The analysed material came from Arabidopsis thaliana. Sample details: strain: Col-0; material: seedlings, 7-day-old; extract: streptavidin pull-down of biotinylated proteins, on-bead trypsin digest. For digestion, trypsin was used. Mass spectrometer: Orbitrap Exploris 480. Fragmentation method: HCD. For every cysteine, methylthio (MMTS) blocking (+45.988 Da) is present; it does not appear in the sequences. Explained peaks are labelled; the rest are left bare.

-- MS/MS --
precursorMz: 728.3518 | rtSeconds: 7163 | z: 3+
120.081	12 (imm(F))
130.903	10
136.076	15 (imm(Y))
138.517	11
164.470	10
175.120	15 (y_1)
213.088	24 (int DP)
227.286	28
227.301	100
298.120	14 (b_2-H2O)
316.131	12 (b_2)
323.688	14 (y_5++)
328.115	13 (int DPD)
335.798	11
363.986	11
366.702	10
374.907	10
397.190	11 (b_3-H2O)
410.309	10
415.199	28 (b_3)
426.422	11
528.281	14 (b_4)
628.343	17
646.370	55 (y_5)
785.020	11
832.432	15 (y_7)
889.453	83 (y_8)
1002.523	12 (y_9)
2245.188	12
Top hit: EWVLYYDPDIGGEPLNFR [fairly confident]
PTMs: none
Calculated monoisotopic mass: 2182.0371 Da
Precursor mass error: -1.6 ppm
Explained intensity: 56%
Backbone bonds with an ion: 8 of 17
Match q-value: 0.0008